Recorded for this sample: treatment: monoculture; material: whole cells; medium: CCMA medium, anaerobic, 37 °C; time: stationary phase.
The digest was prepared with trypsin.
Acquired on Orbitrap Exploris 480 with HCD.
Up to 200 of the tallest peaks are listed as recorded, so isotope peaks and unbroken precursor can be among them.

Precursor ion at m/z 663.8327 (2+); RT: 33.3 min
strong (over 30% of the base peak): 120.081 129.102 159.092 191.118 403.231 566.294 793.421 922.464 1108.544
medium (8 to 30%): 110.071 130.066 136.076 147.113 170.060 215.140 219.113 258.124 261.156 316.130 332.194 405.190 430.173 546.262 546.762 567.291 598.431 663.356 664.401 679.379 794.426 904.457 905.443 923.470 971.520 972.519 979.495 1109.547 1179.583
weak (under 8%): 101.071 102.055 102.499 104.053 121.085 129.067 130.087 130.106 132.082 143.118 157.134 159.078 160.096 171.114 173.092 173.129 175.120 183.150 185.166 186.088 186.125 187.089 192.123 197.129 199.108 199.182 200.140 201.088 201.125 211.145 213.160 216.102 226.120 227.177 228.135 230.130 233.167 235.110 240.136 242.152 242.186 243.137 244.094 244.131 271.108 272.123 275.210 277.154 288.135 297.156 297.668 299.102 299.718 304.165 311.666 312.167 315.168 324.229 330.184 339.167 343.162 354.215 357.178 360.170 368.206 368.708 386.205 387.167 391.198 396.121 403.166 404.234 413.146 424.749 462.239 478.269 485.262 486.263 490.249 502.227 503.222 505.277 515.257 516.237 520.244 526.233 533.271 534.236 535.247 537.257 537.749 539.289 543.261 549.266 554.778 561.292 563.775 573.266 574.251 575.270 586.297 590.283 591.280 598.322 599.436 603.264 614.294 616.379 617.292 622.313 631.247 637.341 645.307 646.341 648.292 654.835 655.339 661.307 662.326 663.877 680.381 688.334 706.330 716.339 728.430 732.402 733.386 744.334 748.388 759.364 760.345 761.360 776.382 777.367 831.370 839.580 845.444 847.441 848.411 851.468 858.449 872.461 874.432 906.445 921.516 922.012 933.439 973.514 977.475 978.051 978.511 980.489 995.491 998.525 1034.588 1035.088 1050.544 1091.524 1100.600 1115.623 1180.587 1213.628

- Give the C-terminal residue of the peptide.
  Lysine (K).

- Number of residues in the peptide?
  Number of residues: 11.

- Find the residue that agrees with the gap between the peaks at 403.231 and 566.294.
  The two peaks differ by 163.063; this matches tyrosine (Y), residue mass 163.063.

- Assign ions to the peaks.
  immonium E 102.055
immonium F 120.081
immonium F isotope 121.085
y1-H2O 129.102
y1-NH3 130.087
y1-H2O isotope 130.106
immonium Y 136.076
y1 147.113
immonium W 159.092
immonium W isotope 160.096
int. AN 186.088
a2 191.118
a2 isotope 192.123
int. NL-CO 200.140
b2 219.113
int. NL 228.135
int. AW-CO 230.130
int. YA 235.110
int. EN 244.094
y2-NH3 244.131
int. AW 258.124
y2 261.156
int. LY 277.154
int. WE-CO 288.135
y3-NH3 315.168
int. WE 316.130
y3 332.194
int. ENL-H2O 339.167
int. ENL 357.178
y4-NH3 386.205
int. AWE 387.167
int. NLY 391.198
y4 403.231
y4 isotope 404.234
b3 405.190
int. WEN 430.173
int. NLYA 462.239
int. ENLY 520.244
b4 534.236
int. WENL 543.261
y9-NH3++ 546.262
y9-NH3++ isotope 546.762
y5-NH3 549.266
y9++ 554.778
y5 566.294
b5-NH3 631.247
y6 679.379
y6 isotope 680.381
b6-NH3 744.334
b6 761.360
y7 793.421
y7 isotope 794.426
y8-H2O 904.457
y8-NH3 905.443
y8-NH3 isotope 906.445
y8 922.464
y8 isotope 923.470
y9-NH3 1091.524
y9 1108.544
y9 isotope 1109.547
y10 1179.583
y10 isotope 1180.587

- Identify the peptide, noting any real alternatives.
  {"FAWENLYAANK": 0.99}